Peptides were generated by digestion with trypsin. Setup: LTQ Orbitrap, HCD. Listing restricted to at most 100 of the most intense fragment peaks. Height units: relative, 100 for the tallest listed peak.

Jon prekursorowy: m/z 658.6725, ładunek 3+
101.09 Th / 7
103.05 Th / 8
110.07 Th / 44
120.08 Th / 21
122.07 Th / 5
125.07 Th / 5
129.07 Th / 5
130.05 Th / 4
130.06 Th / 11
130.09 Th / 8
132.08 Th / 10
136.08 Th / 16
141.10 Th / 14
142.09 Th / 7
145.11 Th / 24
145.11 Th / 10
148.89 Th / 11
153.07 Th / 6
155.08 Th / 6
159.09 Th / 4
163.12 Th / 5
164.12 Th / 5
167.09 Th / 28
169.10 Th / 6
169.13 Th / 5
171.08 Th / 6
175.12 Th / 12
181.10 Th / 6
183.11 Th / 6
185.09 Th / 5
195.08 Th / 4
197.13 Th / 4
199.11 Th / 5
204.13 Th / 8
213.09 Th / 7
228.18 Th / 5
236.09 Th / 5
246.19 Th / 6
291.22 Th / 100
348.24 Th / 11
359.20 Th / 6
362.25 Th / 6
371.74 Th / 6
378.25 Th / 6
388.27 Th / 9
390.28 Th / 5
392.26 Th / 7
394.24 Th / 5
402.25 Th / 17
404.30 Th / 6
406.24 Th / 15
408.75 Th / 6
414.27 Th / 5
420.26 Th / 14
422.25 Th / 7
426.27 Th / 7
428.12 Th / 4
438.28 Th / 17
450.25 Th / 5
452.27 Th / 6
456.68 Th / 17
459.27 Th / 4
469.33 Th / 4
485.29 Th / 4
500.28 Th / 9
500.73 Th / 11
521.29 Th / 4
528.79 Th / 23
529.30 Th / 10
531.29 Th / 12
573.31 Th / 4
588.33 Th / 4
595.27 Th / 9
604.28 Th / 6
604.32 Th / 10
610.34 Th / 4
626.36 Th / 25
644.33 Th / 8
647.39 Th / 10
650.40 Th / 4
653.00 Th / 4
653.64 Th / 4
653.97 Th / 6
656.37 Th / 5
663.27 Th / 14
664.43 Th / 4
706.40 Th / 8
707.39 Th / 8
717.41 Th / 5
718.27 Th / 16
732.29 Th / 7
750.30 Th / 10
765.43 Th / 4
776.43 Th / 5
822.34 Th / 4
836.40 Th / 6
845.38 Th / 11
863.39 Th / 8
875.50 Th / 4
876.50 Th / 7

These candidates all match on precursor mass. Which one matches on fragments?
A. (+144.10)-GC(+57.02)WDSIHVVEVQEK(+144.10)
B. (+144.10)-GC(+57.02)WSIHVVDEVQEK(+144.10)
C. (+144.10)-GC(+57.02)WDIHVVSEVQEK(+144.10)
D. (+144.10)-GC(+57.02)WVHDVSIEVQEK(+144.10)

Choice A, (+144.10)-GC(+57.02)WDSIHVVEVQEK(+144.10). A count of matched b and y ions gives 10 for A, 4 for B, 6 for C and 4 for D.

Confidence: 0.99
Marked peaks: {"291.22": "y1", "110.07": "H immonium", "145.11": "whole tag", "402.25": "y2-H2O", "663.27": "b4", "420.26": "y2", "531.29": "y3-NH3", "500.73": "b7++", "845.38": "b6-H2O", "647.39": "y4", "750.30": "b5", "863.39": "b6", "732.29": "b5-H2O", "776.43": "y5", "656.37": "y10++", "875.50": "y6", "653.00": "p-NH3+++", "159.09": "W immonium"}